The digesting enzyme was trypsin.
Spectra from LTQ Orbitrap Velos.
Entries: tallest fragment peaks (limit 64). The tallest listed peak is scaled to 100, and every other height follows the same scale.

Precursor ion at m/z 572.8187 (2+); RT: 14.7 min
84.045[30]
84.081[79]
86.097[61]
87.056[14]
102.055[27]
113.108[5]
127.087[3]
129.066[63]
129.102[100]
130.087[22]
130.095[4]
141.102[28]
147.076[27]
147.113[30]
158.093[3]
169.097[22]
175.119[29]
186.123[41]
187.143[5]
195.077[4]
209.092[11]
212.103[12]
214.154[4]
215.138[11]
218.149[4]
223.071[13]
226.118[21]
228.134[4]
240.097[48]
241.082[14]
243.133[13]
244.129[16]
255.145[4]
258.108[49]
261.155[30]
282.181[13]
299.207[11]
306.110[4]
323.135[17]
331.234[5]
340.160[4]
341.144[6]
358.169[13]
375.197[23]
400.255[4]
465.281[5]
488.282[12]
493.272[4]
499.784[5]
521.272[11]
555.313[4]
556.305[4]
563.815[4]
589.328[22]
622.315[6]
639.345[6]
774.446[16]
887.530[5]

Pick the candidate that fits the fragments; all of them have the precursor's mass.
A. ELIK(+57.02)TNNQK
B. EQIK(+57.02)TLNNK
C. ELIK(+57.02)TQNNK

The peptide is EQIK(+57.02)TLNNK (B).

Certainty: 0.90
Marked peaks:
y1 147.113
y2 261.155
y3 375.197
y4 488.282
y5 589.328
y6 774.446
y7 887.530
b2 258.108
b4 556.305
y1-18 129.102
y1-17 130.087
y2-17 244.129
y3-17 358.169
y8-17(2+) 499.784
b2-18 240.097
b2-17 241.082
b5-18 639.345
a1 102.055
parent-18(2+) 563.815
internal IK(+57.02)T 400.255
immonium E-18 84.045
immonium K-17 84.081
immonium L/I 86.097
immonium N 87.056